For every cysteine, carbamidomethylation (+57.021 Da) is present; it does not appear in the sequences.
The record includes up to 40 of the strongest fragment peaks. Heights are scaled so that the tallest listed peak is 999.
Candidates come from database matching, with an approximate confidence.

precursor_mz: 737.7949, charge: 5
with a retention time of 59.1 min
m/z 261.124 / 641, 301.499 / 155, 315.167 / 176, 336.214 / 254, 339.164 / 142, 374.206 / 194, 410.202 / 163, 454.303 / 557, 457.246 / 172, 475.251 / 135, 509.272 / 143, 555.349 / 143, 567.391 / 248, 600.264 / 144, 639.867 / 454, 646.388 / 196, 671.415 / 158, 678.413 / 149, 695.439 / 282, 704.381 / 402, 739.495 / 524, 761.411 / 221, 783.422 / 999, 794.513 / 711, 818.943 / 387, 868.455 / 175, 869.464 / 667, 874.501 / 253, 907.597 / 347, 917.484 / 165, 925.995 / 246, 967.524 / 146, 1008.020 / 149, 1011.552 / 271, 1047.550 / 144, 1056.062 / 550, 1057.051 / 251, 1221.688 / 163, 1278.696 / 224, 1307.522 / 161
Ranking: {"AKIELSSSTETSINLPYITASAEGPLHLDEKLTR": "strong, 90%"}
Elemental formula: C161H266N42O56
Calculated mass: 3683.9258 Da
Mass error: +3.3 ppm
Bonds covered: 14 of 33
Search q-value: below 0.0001
From protein: Chaperone protein DnaK (dnaK, A0ABY6IB50)
Observed mass: 3683.938 Da
Order not fixed by the main ion series: A1-L5, S6-T9, E10-L15, P16-Y17, S21-A22, P25-L26, E30-R34
Matched peaks:
m/z 261.124 / 641 "PY internal", 301.499 / 155 "?", 315.167 / 176 "SIN internal", 336.214 / 254 "?", 339.164 / 142 "?", 374.206 / 194 "LPY internal", 410.202 / 163 "?", 454.303 / 557 "?", 457.246 / 172 "?", 475.251 / 135 "PYIT internal", 509.272 / 143 "?", 555.349 / 143 "b5", 567.391 / 248 "?", 600.264 / 144 "?", 639.867 / 454 "y11(2+)", 646.388 / 196 "y5", 671.415 / 158 "?", 678.413 / 149 "?", 695.439 / 282 "?", 704.381 / 402 "y12(2+)", 739.495 / 524 "?", 761.411 / 221 "y6", 783.422 / 999 "y14(2+)", 794.513 / 711 "?", 818.943 / 387 "y15(2+)", 868.455 / 175 "?", 869.464 / 667 "y16(2+)", 874.501 / 253 "y7", 907.597 / 347 "?", 917.484 / 165 "b9", 925.995 / 246 "y17(2+)", 967.524 / 146 "?", 1008.020 / 149 "?", 1011.552 / 271 "y8", 1047.550 / 144 "y19-NH3(2+)", 1056.062 / 550 "y19(2+)", 1057.051 / 251 "?", 1221.688 / 163 "y10", 1278.696 / 224 "y11", 1307.522 / 161 "?"
Likely interfering peptide: ELNENPECTGYIVQLPLPK (3+, m/z 738.71): y4 (454.303), b5 (600.264), y7 (794.513), y8 (907.597), b11 (1307.522)

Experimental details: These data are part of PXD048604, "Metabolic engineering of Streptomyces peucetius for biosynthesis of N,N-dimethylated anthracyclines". Origin (species): Streptomyces peucetius subsp. caesius. Digestion of the proteins employed trypsin. Data were collected with HCD fragmentation on Q Exactive HF.